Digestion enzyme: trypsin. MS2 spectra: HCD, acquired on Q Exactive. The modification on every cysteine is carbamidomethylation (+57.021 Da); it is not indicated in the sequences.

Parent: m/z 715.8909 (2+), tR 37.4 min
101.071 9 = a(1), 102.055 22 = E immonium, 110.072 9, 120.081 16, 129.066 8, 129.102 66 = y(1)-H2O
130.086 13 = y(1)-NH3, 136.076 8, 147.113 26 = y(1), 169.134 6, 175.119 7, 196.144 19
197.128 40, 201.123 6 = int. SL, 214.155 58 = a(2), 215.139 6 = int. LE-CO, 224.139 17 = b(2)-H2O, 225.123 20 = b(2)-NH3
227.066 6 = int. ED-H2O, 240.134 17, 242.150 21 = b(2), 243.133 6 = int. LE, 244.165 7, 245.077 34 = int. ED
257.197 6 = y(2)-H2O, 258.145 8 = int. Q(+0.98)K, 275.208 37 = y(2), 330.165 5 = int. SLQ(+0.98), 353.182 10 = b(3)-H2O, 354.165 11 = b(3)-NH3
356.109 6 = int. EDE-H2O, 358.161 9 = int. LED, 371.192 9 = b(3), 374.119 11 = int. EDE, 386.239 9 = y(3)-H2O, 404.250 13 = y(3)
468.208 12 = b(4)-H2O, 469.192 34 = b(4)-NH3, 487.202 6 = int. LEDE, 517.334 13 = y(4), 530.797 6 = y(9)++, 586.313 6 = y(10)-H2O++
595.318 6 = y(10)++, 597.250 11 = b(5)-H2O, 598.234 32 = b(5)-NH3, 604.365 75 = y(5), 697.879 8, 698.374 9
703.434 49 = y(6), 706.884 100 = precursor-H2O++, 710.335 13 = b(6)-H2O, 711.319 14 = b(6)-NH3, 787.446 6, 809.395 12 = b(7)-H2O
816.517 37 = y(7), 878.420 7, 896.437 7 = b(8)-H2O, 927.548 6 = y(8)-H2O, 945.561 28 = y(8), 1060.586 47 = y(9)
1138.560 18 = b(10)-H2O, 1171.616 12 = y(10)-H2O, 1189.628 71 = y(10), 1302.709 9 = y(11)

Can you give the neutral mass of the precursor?
The value is 1429.767 Da, the product of (m/z − 1.00728) and 2.

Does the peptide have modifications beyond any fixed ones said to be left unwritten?
The answer is yes: deamidation on Q10.

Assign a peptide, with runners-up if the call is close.
QLEDELVSLQ(+0.98)KK 99%

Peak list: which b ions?
b2 and b3.

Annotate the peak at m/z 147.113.
m/z 147.113 is y(1): the last residue (K), charge 1+.